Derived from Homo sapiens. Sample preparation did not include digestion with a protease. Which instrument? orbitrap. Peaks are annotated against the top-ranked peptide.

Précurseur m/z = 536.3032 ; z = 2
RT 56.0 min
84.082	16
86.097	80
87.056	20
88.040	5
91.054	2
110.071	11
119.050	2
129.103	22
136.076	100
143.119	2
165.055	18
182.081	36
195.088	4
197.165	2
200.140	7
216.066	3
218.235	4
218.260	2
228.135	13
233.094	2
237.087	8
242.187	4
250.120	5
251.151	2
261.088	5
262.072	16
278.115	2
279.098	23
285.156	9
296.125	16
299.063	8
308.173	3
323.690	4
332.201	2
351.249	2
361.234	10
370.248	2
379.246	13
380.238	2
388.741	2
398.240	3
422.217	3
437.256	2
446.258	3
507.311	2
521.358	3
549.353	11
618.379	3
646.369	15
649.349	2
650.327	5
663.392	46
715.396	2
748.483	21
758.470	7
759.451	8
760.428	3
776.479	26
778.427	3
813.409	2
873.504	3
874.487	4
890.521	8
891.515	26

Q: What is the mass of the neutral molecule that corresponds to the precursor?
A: In daltons, 1070.592, from (m/z − 1.00728) × 2.

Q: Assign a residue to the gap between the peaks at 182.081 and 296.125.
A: The gap amounts to 114.044; the matching residue is asparagine (N) at residue mass 114.043.

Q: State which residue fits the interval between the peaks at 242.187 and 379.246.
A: It works out to 137.059, which fits histidine (H) (residue mass 137.059).

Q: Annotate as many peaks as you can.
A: 182.081: y1+ +Y | 296.125: y2+ +N | 242.187: b2+ +KL | 379.246: b3+ +H | 549.353: b5+ +GL | 663.392: b6+ +N | 332.201: b6++ | 776.479: b7+ +I | 388.741: b7++ | 890.521: b8+ +N | 278.115: y2-H2O+ | 279.098: y2-NH3+ | 361.234: b3-H2O+ | 646.369: b6-NH3+ | 323.690: b6-NH3++ | 758.470: b7-H2O+ | 759.451: b7-NH3+ | 873.504: b8-NH3+ | 437.256: b8-NH3++ | 351.249: a3+ | 521.358: a5+ | 748.483: a7+ | 195.088: int(HG) | 200.140: int(LN-CO) | 228.135: int(LN) | 251.151: int(LH) | 285.156: int(GLN) | 308.173: int(LHG) | 398.240: int(GLNI) | 422.217: int(HGLN) | 84.082: immonium K-NH3 | 86.097: immonium L/I | 87.056: immonium N | 110.071: immonium H | 136.076: immonium Y

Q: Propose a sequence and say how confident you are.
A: KLHGLNINY, probability 99%

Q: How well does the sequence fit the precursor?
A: With a calculated m/z of 536.3009, the error comes to +4.3 ppm.

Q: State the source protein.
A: Splicing factor 3A subunit 3 (SF3A3, Q12874), residues 398 to 406.

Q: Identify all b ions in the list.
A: b2, b3, b5, b6, b7 and b8.